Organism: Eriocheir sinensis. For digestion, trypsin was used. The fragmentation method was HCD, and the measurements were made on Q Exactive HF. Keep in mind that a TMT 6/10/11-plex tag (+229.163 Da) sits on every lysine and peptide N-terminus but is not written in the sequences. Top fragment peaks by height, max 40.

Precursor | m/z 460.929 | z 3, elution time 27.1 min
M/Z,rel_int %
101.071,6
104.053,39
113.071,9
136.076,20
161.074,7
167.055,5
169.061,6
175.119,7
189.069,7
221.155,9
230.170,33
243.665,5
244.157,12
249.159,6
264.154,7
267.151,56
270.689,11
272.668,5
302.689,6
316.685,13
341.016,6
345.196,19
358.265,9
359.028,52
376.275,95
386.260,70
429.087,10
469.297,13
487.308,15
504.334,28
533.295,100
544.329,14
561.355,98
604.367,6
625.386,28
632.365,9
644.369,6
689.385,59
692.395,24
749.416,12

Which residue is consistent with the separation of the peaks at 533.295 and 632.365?
The residue matching the gap of 99.070 is valine (V), residue mass 99.068.

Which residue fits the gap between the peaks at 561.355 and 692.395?
The interval measures 131.040 and matches methionine (M), residue mass 131.040.

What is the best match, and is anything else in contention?
GVM(ox)VGMGQK, confident, 99%

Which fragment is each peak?
101.071 is imm(Q) | 104.053 is imm(M) | 161.074 is internal GM-CO | 189.069 is internal GM | 230.170 is whole tag | 244.157 is y2-NH3++ | 272.668 is y3-NH3++ | 358.265 is a2 | 376.275 is y1 | 386.260 is b2 | 469.297 is b3-CH4SO | 487.308 is y2-NH3 | 504.334 is y2 | 533.295 is b3 | 544.329 is y3-NH3 | 561.355 is y3 | 604.367 is a4 | 625.386 is b5-CH4SO | 632.365 is b4 | 689.385 is b5 | 692.395 is y4 | 749.416 is y5

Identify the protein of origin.
Beta-actin (A0A2D1N4Z5), residues 43 to 51 (other genes whose proteins hold it: 2).